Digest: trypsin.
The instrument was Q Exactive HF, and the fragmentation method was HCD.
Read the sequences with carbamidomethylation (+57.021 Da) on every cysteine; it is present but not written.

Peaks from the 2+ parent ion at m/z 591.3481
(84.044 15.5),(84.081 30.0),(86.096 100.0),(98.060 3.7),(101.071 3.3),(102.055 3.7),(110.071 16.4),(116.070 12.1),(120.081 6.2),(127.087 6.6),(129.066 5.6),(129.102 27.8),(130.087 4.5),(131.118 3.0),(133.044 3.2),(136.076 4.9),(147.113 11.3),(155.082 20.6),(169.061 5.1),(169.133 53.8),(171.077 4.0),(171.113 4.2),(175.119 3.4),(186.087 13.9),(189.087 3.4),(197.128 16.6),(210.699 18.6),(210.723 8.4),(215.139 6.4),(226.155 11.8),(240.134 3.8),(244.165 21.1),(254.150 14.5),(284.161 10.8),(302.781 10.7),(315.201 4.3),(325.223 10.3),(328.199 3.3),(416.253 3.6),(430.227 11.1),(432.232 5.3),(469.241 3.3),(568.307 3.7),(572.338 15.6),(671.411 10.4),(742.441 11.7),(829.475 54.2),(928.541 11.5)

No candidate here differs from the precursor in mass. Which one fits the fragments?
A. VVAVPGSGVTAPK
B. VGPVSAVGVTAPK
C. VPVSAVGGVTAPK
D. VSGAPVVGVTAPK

The answer is B, VGPVSAVGVTAPK. Matched b and y ion counts: 5 for A, 10 for B, 6 for C and 6 for D.

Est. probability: 99%
Fragment annotation:
ion	m/z
immonium K-17	84.081
a2	129.102
y1-17	130.087
y1	147.113
a3	226.155
y2	244.165
b3	254.150
internal PVS	284.161
y3	315.201
y4	416.253
y6	572.338
y7	671.411
y8	742.441
y9	829.475
y10	928.541